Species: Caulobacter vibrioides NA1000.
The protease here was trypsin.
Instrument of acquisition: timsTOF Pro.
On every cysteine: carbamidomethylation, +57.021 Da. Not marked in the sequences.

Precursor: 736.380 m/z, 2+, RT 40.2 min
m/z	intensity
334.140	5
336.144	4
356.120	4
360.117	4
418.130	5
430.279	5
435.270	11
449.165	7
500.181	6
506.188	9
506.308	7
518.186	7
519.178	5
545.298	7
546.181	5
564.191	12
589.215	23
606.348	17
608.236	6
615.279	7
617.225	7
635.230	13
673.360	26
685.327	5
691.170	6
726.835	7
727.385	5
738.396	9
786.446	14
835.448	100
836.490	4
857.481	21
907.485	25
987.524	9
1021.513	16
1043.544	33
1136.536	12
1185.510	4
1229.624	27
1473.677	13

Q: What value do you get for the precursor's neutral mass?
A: The neutral mass is 1470.745 Da, from (m/z − 1.00728) × 2.

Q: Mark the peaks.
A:
430.279	y4
545.298	y5
673.360	y6
786.446	y7
857.481	y8
1043.544	y10
1229.624	y11
615.279	b5

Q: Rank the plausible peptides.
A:
- LEWGEALQDAALR 99%
Likely co-fragmented peptide: FGEDDAPMTAFIR, charge 2, m/z 735.34; its peaks: b3 334.140, y3 435.270, b4 449.165, y4 506.308, b5 564.191, b6 635.230, y6 738.396, y7 835.448, y9 1021.513, y10 1136.536